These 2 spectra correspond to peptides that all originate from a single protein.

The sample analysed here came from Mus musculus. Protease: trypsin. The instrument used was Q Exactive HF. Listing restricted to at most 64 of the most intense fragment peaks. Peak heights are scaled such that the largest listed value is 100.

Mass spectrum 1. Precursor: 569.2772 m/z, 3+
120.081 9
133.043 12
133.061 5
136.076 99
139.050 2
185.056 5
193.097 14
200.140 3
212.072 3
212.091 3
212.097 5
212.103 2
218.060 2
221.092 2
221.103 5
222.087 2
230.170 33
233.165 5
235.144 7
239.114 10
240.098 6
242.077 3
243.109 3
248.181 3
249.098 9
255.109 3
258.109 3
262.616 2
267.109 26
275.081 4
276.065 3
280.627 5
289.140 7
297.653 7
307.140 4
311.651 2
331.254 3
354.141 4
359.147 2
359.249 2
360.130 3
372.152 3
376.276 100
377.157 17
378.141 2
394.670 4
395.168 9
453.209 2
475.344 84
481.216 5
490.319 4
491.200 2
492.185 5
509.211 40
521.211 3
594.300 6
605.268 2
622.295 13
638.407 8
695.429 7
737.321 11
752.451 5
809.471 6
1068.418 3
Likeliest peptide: HEQNIDC(cam)GGGYVK(tmt), 99%
Assignments: 376.276 is y1 +K(tmt), 475.344 is y2 +V, 638.407 is y3 +Y, 695.429 is y4 +G, 752.451 is y5 +G, 809.471 is y6 +G, 267.109 is b2 +HE, 395.168 is b3 +Q, 509.211 is b4 +N, 255.109 is b4 2+, 622.295 is b5 +I, 311.651 is b5 2+, 737.321 is b6 +D, 1068.418 is b10, 359.249 is y1-NH3, 249.098 is b2-H2O, 377.157 is b3-H2O, 378.141 is b3-NH3, 491.200 is b4-H2O, 492.185 is b4-NH3, 605.268 is b5-NH3, 239.114 is a2, 481.216 is a4, 594.300 is a5, 193.097 is internal GY-CO, 218.060 is internal C(cam)G, 221.092 is internal GY, 240.098 is internal EQ-H2O, 243.109 is internal QN, 258.109 is internal EQ, 275.081 is internal C(cam)GG, 276.065 is internal DC(cam), 354.141 is internal EQN-H2O, 372.152 is internal EQN, 133.043 is immonium C(cam), 136.076 is immonium Y, 230.170 is whole tag

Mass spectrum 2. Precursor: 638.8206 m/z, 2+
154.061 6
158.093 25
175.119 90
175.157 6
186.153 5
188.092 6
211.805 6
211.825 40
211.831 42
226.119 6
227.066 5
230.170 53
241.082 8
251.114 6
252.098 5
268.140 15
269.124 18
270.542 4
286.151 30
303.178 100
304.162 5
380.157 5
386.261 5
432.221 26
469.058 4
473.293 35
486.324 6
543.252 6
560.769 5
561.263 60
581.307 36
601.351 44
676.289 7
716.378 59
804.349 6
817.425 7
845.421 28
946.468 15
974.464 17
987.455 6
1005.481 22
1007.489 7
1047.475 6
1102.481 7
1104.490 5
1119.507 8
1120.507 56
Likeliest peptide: DK(tmt)QDEEQR, 99%
Assignments: 175.119 is y1 +R, 303.178 is y2 +Q, 432.221 is y3 +E, 561.263 is y4 +E, 676.289 is y5 +D, 804.349 is y6 +Q, 581.307 is y7 2+ +K(tmt), 473.293 is b2 +DK(tmt), 601.351 is b3 +Q, 716.378 is b4 +D, 845.421 is b5 +E, 974.464 is b6 +E, 158.093 is y1-NH3, 286.151 is y2-NH3, 543.252 is y4-H2O, 817.425 is a5, 946.468 is a6, 486.324 is internal K(tmt)Q, 230.170 is whole tag

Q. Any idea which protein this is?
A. Calreticulin (Calr, P14211).

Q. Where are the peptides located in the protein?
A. HEQNIDCGGGYVK (99-111), DKQDEEQR (359-366).

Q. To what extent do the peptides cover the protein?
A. The covered part amounts to 21 of 416 residues (5%).